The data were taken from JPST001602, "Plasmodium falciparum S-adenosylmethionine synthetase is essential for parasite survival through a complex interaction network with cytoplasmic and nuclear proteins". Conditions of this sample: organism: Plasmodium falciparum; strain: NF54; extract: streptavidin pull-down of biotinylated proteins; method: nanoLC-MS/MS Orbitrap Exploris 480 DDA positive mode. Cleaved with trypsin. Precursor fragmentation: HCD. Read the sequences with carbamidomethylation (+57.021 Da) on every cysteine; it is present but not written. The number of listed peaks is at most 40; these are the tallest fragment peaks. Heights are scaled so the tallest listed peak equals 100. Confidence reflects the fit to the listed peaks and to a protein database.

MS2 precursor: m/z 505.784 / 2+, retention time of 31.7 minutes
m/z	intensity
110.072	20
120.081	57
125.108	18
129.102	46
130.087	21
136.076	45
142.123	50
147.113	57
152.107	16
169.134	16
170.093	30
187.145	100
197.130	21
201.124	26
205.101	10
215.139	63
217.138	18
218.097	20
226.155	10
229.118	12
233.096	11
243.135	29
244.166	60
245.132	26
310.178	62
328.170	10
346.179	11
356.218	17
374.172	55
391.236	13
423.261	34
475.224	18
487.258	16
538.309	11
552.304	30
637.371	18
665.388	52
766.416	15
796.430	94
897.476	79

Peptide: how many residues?
8 residues long.

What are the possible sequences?
LTMLEIYK (prob. 0.99)

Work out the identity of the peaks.
y1-H2O: 129.10
y1-NH3: 130.09
Y immonium: 136.08
y1: 147.11
a2: 187.15
b2-H2O: 197.13
internal-TM-CO: 205.10
b2: 215.14
internal-ML-CO: 217.14
internal-TM: 233.10
internal-LE: 243.14
internal-ML: 245.13
y2: 310.18
b3-H2O: 328.17
b3: 346.18
internal-LEI: 356.22
internal-MLE: 374.17
y3: 423.26
internal-TMLE: 475.22
internal-MLEI: 487.26
y4: 552.30
y5: 665.39
y6: 796.43
y7: 897.48

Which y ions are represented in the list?
y1, y2, y3, y4, y5, y6 and y7.

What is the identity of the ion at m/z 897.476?
m/z 897.476 is due to y7, that is, the last 7 residues (TMLEIYK), charge 1+.

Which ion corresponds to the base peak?
What appears at m/z 187.145 is a2, namely the first 2 residues (LT), charge 1+, minus CO.

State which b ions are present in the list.
b2 and b3.